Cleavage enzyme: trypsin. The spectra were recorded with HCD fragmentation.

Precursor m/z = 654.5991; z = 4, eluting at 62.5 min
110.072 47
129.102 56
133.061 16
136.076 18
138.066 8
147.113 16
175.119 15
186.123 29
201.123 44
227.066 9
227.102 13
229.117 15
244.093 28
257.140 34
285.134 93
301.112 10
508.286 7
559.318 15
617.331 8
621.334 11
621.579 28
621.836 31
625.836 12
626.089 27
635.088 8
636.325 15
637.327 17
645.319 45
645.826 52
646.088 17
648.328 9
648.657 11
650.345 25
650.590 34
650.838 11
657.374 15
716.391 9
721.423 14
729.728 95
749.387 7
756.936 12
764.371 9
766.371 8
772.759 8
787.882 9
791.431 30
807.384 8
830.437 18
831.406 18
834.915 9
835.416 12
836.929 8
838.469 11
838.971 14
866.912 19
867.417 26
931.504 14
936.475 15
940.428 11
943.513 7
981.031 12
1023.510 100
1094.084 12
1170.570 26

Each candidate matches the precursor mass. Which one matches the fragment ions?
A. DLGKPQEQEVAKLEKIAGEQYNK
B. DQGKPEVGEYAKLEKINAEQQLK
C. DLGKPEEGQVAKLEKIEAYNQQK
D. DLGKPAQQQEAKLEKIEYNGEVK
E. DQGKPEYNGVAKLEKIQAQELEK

The answer is B, DQGKPEVGEYAKLEKINAEQQLK.

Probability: 99%
Assigned peaks:
- y19^3+, 729.728
- y1-H2O, 129.102
- y21^3+, 791.431
- b2, 244.093
- y22^4+ isotope, 626.089
- parent-NH3^4+, 650.345
- imm(Y), 136.076
- y7, 830.437
- y1, 147.113
- y14^3+, 559.318
- y11^2+, 657.374
- y12^2+, 721.423
- y14^2+ isotope, 838.971
- y16^2+, 931.504
- y22^4+, 625.836
- y13^2+, 756.936
- y19^2+, 1094.084
- y17^2+, 981.031
- b9, 940.428
- y14^2+, 838.469
- y16^3+, 621.334
- b3, 301.112
- b14-NH3^2+, 764.371
- b2-NH3, 227.066
- y6, 716.391
- b15^2+, 836.929
- y8, 943.513